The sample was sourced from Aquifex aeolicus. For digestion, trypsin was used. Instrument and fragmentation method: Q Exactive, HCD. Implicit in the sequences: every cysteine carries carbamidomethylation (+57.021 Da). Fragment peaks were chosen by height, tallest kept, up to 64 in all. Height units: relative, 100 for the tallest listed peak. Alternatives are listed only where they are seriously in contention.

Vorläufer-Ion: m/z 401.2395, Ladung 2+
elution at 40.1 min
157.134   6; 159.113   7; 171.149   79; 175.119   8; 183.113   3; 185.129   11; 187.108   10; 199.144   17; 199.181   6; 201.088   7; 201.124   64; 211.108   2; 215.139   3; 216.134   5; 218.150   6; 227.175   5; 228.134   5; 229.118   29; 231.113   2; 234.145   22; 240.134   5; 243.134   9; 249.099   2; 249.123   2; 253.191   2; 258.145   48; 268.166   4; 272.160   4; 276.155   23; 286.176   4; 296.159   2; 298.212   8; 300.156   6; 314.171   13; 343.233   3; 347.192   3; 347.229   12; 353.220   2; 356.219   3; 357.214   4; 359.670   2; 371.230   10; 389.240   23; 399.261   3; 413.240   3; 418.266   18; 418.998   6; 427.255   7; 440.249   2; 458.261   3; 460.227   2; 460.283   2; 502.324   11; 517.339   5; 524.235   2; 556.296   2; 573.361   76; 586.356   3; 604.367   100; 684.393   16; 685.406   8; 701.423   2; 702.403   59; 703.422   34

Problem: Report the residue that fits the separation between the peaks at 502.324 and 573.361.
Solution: Subtraction gives 71.037, which matches the residue mass of alanine (A) (71.037).

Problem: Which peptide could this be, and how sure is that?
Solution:
#1 VEALLEK 99%

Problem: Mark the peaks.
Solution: 276.155 is y2 | 389.240 is y3 | 502.324 is y4 | 573.361 is y5 | 702.403 is y6 | 229.118 is b2 | 300.156 is b3 | 413.240 is b4 | 258.145 is y2-H2O | 371.230 is y3-H2O | 684.393 is y6-H2O | 211.108 is b2-H2O | 201.124 is a2 | 272.160 is a3 | 157.134 is int(AL-CO) | 185.129 is int(AL) | 199.181 is int(LL-CO) | 201.088 is int(EA) | 215.139 is int(LE-CO) | 227.175 is int(LL) | 243.134 is int(LE) | 296.159 is int(EAL-H2O) | 298.212 is int(ALL) | 314.171 is int(EAL) | 356.219 is int(LLE) | 427.255 is int(EALL)
Probable co-eluting peptide: VVSVALSK (2+), giving 199.144 is b2 | 234.145 is y2 | 286.176 is b3 | 347.229 is y3 | 418.266 is y4 | 604.367 is y6